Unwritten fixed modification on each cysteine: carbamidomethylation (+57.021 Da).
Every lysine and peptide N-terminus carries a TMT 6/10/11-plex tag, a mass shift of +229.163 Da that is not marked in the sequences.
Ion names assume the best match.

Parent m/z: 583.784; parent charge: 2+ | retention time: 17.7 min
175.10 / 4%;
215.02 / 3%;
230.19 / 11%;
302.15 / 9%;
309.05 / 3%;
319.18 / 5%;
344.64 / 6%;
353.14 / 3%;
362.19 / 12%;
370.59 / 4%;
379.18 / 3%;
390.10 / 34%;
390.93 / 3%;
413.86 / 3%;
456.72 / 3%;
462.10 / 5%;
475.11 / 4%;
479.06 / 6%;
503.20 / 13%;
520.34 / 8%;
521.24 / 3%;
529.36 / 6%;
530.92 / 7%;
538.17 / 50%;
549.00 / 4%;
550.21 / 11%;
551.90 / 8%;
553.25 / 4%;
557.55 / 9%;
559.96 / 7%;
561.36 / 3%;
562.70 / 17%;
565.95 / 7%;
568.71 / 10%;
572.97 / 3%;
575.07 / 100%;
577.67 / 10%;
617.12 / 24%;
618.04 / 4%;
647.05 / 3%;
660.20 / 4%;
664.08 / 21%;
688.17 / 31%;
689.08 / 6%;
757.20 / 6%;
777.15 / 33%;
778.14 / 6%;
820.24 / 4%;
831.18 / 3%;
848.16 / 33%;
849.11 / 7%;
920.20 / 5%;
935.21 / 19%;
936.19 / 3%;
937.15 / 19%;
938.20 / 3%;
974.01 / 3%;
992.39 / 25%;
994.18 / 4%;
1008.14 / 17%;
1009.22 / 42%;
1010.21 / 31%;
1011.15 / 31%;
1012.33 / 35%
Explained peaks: prec-H2O(2+) = 575.07; b(1) = 390.10; b(5) = 848.16; y(7) = 777.15; b(4) = 688.17; b(7) = 992.39; b(3) = 617.12; y(6) = 664.08; b(6) = 935.21; b(2) = 503.20; y(5) = 550.21; b(5) iso1 = 849.11; y(4) = 479.06; y(7) iso1 = 778.14; b(4) iso1 = 689.08; a(4) = 660.20; a(2) = 475.11; b(3) iso1 = 618.04; a(5) = 820.24; y(6)-NH3 = 647.05; b(6) iso1 = 936.19; b(1) iso1 = 390.93; b(5)-NH3 = 831.18; y(2)-NH3 = 215.02
Sequence: CLNACSGR
Conf.: 0.99
Also possible: n/a
Modifications: only the fixed ones | Observed mass: 1165.553 Da | Residues whose order the peaks leave open: none

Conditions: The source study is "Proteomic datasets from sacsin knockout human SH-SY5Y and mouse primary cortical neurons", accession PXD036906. The analysed material came from Mus musculus. Digestion was done with trypsin. MS2 fragmentation method: CID. Expect fragment mass errors of up to 0.5 m/z.